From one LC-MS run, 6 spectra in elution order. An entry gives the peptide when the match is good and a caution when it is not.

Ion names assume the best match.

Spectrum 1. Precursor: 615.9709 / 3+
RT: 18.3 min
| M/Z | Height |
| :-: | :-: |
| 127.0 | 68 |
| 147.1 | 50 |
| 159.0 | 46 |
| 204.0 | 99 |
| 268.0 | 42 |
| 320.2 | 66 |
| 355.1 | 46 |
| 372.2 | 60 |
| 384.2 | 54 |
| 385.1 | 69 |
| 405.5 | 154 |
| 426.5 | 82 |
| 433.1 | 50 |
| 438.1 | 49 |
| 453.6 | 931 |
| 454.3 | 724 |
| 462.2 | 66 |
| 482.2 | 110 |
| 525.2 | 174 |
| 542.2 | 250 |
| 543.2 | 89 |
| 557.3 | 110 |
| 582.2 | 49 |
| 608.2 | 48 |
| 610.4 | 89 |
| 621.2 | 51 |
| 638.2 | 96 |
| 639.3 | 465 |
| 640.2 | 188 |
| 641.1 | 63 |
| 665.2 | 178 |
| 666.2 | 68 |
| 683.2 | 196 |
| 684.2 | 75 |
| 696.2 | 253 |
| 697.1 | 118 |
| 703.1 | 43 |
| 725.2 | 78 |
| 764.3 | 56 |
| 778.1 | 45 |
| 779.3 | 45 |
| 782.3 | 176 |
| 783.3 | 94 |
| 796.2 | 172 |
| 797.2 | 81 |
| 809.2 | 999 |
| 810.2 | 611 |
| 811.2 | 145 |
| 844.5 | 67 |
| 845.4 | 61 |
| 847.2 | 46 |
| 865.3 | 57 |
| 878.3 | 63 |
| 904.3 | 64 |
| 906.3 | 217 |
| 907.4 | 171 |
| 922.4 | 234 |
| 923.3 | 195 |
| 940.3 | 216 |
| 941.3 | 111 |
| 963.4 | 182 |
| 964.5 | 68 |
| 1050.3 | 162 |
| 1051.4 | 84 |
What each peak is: 159.0 [b2], 204.0 [y2], 355.1 [y4-NH3], 385.1 [b4], 433.1 [b10-H2O++], 453.6 [y10++], 482.2 [y11++], 542.2 [y6], 543.2 [y6 iso1], 582.2 [y13++], 608.2 [b7-H2O], 621.2 [y7-H2O], 639.3 [y7], 640.2 [y7 iso1], 665.2 [b8-H2O], 666.2 [b8-H2O iso1], 683.2 [b8], 684.2 [b8 iso1], 696.2 [y8], 697.1 [y8 iso1], 796.2 [b9], 797.2 [b9 iso1], 809.2 [y9], 810.2 [y9 iso1], 844.5 [y19++], 865.3 [b10-H2O], 906.3 [y10], 940.3 [b11], 941.3 [b11 iso1], 963.4 [y11], 964.5 [y11 iso1], 1050.3 [y12], 1051.4 [y12 iso1]
What it could be:
* TGP[Oxidation]P[Oxidation]GPSGISGPP[Oxidation]GPP[Oxidation]GPAGK 45%
* TGPP[Oxidation]GP[Oxidation]SGISGPP[Oxidation]GPP[Oxidation]GPAGK 25%
Too few site-determining ions to place the modification firmly.
Measured neutral mass: 1844.891 Da

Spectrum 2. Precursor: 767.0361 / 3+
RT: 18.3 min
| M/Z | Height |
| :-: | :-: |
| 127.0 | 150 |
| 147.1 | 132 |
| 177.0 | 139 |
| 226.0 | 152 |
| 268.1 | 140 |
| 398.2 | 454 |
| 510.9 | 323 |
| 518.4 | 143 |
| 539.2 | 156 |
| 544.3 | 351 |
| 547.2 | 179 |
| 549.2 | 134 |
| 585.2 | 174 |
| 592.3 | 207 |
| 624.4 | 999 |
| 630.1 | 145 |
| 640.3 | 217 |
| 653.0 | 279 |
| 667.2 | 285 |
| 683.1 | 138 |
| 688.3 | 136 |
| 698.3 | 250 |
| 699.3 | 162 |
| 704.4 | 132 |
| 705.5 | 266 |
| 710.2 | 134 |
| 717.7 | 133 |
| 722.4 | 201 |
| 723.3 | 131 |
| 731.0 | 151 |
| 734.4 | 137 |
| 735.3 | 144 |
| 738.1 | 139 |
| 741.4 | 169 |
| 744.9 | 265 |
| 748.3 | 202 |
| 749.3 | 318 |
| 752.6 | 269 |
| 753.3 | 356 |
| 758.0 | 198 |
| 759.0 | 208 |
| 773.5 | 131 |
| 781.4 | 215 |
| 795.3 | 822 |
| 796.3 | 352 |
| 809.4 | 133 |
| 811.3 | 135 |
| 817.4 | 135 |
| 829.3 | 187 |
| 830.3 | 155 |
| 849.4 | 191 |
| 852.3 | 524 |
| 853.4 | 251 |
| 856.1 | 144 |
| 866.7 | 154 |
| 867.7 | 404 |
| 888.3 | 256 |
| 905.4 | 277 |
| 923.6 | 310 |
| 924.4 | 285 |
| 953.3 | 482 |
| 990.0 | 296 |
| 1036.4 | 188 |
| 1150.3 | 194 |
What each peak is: 147.1 [y1], 226.0 [b3-H2O], 398.2 [b5 or y8++], 547.2 [y12++], 585.2 [y6], 667.2 [b8], 698.3 [y7], 704.4 [y16++], 738.1 [b9], 752.6 [y17++ or b19++], 781.4 [y18++], 795.3 [y8 or b10], 852.3 [y9], 853.4 [y9 iso1], 866.7 [y20++], 905.4 [y10-H2O], 923.6 [y10], 990.0 [b24-H2O++], 1036.4 [y11]
What it could be:
* GEGGPP[Oxidation]GVAGPP[Oxidation]GGSGP[Oxidation]AGPP[Oxidation]GPQGVK 20%
* GEGGP[Oxidation]P[Oxidation]GVAGPP[Oxidation]GGSGPAGPP[Oxidation]GPQGVK 20%
* GEGGP[Oxidation]P[Oxidation]GVAGP[Oxidation]PGGSGPAGPP[Oxidation]GPQGVK 10%
* GEGGP[Oxidation]PGVAGPP[Oxidation]GGSGP[Oxidation]AGPP[Oxidation]GPQGVK 5%
Too few site-determining ions to place the modification firmly.
Measured neutral mass: 2298.086 Da

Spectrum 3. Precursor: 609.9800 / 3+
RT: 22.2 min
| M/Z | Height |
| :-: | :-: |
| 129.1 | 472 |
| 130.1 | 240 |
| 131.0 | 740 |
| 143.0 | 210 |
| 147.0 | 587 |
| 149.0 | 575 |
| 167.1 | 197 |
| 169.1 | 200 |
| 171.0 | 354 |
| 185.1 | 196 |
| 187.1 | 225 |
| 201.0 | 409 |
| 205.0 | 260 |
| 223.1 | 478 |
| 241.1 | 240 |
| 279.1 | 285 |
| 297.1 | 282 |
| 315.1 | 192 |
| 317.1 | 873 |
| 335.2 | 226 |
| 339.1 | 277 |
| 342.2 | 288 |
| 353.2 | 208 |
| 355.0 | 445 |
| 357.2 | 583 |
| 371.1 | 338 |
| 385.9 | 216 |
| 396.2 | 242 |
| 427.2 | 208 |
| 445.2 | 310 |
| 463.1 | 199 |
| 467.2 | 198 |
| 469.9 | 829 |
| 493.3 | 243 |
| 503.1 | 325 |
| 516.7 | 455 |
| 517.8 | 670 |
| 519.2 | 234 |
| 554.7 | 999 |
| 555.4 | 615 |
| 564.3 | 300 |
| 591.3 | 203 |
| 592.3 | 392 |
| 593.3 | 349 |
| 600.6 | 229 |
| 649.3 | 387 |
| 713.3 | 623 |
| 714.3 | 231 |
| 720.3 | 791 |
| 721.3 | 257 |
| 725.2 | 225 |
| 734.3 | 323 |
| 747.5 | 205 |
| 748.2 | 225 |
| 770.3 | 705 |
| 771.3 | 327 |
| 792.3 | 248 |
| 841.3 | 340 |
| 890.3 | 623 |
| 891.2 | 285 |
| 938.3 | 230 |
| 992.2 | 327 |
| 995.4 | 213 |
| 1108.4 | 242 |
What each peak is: 129.1 [a2 or y1-H2O], 147.0 [y1], 187.1 [y2-NH3], 317.1 [y3], 339.1 [a4], 357.2 [y7++], 396.2 [a5], 469.9 [y10++], 503.1 [y5], 554.7 [y12++], 592.3 [b7], 649.3 [b8], 713.3 [y7], 714.3 [y7 iso1], 720.3 [b9], 721.3 [b9 iso1], 747.5 [b18-H2O++], 770.3 [y8], 771.3 [y8 iso1], 841.3 [y9 or b20++], 890.3 [b11], 891.2 [b11 iso1], 938.3 [y10], 995.4 [y11], 1108.4 [y12]
What it could be:
* VGPP[Oxidation]GPAGAP[Oxidation]GPAGPLGEP[Oxidation]GK 65%
Measured neutral mass: 1826.918 Da

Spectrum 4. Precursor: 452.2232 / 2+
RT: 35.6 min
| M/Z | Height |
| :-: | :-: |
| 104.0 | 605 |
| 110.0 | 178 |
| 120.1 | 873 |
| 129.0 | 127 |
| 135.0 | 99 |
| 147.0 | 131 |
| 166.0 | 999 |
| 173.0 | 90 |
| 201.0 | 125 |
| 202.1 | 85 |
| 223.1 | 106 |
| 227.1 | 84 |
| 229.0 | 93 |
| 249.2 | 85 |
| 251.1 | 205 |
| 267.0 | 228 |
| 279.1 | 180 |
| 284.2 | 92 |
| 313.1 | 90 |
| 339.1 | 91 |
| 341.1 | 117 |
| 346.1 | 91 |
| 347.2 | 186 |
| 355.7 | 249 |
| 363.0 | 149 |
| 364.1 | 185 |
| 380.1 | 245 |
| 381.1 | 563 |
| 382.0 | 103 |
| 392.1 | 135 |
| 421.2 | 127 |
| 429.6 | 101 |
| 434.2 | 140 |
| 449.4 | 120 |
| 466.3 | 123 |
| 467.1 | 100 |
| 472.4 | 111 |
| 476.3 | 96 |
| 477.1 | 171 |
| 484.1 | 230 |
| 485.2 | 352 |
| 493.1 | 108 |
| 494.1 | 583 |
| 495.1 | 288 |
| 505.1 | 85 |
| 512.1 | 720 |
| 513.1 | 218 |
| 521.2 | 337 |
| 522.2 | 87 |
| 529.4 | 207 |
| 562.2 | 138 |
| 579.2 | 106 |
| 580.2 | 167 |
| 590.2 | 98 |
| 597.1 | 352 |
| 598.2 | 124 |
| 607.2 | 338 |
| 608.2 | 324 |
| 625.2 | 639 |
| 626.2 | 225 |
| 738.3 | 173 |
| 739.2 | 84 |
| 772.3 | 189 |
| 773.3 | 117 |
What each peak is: 110.0 [Imm-H], 120.1 [Imm-F], 166.0 [y1], 229.0 [b2-NH3], 279.1 [y2], 392.1 [y3], 494.1 [b4-H2O], 512.1 [b4], 513.1 [b4 iso1], 607.2 [b5-H2O], 625.2 [b5], 626.2 [b5 iso1], 738.3 [b6], 739.2 [b6 iso1], 772.3 [y6], 773.3 [y6 iso1]
What it could be:
* MNEHLLF 95%
Chemical formula: C41H62N10O11S
Calculated mass: 902.4320 Da
Measured neutral mass: 902.432 Da
Order not fixed by the main ion series: N2-H4

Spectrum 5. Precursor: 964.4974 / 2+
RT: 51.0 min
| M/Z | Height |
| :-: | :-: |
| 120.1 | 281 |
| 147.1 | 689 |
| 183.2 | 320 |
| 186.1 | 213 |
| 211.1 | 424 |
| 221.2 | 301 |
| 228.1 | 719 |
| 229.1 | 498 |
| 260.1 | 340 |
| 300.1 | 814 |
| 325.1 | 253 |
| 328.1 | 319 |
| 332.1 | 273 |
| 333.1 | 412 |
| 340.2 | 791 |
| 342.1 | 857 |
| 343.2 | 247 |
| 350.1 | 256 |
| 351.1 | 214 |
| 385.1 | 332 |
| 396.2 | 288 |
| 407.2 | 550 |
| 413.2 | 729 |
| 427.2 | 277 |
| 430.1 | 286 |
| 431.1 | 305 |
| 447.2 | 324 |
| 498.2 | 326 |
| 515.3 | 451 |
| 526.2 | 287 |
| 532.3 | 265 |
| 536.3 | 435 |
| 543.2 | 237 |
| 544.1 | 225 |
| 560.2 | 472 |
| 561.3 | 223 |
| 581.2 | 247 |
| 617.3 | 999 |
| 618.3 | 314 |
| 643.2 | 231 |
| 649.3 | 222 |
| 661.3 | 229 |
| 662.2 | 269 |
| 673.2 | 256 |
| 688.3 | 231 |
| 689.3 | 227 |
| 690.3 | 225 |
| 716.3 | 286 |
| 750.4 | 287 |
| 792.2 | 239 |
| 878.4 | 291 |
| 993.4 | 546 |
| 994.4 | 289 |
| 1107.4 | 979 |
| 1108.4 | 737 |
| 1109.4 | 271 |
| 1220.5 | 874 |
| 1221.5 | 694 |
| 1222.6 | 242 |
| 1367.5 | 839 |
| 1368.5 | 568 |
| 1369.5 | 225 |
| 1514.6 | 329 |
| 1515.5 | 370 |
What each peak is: 120.1 [Imm-F], 147.1 [y1], 228.1 [b2], 260.1 [y2], 325.1 [b3-NH3], 342.1 [b3], 396.2 [b4-NH3], 407.2 [y3], 413.2 [b4], 532.3 [a5], 536.3 [y4], 543.2 [b5-NH3], 560.2 [b5], 561.3 [b5 iso1], 649.3 [y5], 750.4 [y6], 792.2 [a7], 878.4 [y7], 993.4 [y8], 994.4 [y8 iso1], 1221.5 [y10], 1222.6 [y10 iso1], 1515.5 [y12]
What it could be:
* INNAFFLN[Deamidated]DQTLEFLK 80%
* INNAFFLNDQTLEFLK selected as M+1 15%
The extra dalton could be deamidation or an isotope peak.
Measured neutral mass: 1926.980 Da

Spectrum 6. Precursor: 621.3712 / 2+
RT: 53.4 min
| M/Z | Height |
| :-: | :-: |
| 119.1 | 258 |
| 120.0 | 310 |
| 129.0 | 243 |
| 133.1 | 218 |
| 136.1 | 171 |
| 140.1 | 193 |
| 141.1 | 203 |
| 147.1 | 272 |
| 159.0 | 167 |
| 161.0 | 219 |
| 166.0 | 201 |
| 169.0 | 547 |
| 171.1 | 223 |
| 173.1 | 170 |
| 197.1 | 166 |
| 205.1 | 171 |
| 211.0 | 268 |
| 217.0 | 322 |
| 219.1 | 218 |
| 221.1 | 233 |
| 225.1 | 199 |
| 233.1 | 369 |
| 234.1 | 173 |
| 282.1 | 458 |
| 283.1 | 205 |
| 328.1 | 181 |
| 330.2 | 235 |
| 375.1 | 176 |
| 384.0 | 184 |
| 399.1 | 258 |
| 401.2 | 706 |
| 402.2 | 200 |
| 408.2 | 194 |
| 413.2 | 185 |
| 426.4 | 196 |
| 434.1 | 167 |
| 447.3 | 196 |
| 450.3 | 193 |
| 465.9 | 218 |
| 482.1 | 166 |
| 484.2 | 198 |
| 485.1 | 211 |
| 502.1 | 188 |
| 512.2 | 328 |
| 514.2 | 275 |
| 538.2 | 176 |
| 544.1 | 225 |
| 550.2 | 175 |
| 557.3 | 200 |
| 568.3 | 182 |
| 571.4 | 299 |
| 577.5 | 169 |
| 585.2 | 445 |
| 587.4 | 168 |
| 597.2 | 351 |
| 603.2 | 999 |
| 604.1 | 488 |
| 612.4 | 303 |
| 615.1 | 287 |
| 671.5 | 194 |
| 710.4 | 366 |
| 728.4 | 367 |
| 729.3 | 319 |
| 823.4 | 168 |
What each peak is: 120.0 [y1], 217.0 [b2], 233.1 [y2], 330.2 [b3], 401.2 [y4], 402.2 [y4 iso1], 484.2 [b5-H2O], 502.1 [b5], 514.2 [y5], 612.4 [precursor-H2O++], 710.4 [b7-H2O], 728.4 [b7]
What it could be:
* TDIATLLIPAIT 99%
Chemical formula: C57H100N12O18
Calculated mass: 1240.7279 Da
Measured neutral mass: 1240.728 Da
Order not fixed by the main ion series: T1-D2, A4-T5, P9-A10

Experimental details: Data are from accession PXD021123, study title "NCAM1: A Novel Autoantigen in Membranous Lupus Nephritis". Origin (species): Homo sapiens. The sample: material: frozen kidney biopsy tissue; extract: IgG co-immunoprecipitation (protein G beads). For digestion, trypsin was used. Instrument: Orbitrap Fusion Lumos (fragmentation by HCD). Fragment masses are of low resolution, good to about 0.5 m/z.